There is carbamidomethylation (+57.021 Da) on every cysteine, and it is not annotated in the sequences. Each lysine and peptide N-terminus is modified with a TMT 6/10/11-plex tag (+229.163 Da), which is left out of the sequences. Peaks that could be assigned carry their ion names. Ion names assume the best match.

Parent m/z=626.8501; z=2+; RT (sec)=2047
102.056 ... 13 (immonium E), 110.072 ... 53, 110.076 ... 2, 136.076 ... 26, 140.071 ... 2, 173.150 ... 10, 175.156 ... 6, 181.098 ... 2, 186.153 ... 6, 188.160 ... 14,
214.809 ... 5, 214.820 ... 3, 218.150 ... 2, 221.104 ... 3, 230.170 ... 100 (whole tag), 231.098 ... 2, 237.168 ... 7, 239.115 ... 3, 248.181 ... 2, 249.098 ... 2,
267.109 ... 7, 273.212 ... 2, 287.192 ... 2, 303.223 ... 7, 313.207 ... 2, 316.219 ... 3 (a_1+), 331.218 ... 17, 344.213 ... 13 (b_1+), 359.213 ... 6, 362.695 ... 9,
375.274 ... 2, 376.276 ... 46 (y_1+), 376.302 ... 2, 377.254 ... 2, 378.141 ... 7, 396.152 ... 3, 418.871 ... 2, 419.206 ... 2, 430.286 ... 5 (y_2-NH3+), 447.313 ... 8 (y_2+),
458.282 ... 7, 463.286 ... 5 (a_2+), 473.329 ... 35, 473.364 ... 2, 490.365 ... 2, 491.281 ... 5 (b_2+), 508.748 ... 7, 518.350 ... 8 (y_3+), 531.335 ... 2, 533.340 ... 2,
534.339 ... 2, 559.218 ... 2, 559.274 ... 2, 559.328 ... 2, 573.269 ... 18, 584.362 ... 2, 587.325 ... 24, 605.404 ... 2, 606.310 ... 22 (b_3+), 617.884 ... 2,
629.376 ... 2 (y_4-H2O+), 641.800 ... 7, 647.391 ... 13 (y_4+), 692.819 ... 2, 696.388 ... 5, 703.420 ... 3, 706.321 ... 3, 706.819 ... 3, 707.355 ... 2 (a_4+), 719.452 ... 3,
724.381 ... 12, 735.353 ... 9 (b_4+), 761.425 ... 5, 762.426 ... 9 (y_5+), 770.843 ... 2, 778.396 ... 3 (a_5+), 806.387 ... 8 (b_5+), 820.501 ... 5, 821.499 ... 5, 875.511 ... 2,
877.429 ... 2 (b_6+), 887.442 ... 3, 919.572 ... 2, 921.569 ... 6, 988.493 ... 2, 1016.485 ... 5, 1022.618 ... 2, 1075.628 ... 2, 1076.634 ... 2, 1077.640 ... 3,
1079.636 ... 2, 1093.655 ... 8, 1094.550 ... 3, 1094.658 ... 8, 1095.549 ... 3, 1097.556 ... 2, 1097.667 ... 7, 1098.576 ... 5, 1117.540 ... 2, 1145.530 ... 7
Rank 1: NFDEAAK (99%)
Precursor error: -0.7 ppm | Share of listed intensity explained: 37% | Cleavages seen: 6 of 6 | Stretches of unproven order: none
Likely also present: EVEHYEEHEEYVTEPK [z=4] - b_2+ 458.282, y_2+ 473.329, b_3+ 587.325, y_4+ 703.420, b_4+ 724.381, b_5+ 887.442, b_6+ 1016.485, b_7+ 1145.530

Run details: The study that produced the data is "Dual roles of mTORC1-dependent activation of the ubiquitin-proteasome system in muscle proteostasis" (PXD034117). Material from Mus musculus was analysed. Sample details: material: skeletal muscle. Enzyme: trypsin. Instrument | Q Exactive HF.